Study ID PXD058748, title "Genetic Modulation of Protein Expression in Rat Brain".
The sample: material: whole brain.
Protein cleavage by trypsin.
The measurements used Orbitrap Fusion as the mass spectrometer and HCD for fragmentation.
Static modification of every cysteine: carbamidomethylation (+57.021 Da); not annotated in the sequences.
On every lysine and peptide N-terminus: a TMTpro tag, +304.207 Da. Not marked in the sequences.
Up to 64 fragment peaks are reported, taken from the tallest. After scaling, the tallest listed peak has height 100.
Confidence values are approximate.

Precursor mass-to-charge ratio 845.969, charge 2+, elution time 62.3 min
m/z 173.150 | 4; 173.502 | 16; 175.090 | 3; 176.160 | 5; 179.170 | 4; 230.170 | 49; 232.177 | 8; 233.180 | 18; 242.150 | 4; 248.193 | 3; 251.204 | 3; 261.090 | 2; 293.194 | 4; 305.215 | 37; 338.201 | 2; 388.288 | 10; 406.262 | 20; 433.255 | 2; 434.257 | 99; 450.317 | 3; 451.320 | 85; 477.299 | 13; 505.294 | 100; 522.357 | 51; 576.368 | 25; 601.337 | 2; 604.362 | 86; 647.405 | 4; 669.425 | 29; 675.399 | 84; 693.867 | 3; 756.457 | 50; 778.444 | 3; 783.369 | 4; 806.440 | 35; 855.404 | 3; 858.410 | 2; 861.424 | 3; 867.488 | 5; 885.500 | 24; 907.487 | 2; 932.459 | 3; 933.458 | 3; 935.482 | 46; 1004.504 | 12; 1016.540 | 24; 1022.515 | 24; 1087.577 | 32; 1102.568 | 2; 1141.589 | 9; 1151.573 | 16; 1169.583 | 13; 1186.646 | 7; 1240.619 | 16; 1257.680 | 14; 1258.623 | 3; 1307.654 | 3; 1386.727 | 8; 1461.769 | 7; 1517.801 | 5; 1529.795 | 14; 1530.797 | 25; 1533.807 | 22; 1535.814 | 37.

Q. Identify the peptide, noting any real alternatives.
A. EAVAMESFAK, probability 0.99

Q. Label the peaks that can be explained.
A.
b2: 505.294
b1: 434.257
b3: 604.362
y1: 451.320
b4: 675.399
y2: 522.357
y4: 756.457
b6: 935.482
tag ion: 305.215
b5: 806.440
y7: 1087.577
y3: 669.425
a3: 576.368
y6: 1016.540
b7: 1022.515
y5: 885.500
a1: 406.262
b9: 1240.619
b8-H2O: 1151.573
y9: 1257.680
a2: 477.299
b8: 1169.583
b7-H2O: 1004.504
a8: 1141.589
y8: 1186.646
y5-H2O: 867.488
internal AVA: 242.150
a4: 647.405
a5: 778.444
internal ME: 261.090
a6: 907.487

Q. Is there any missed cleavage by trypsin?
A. None present.

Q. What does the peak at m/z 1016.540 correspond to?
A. It is y6 at m/z 1016.540: the last 6 residues (MESFAK), charge 1+.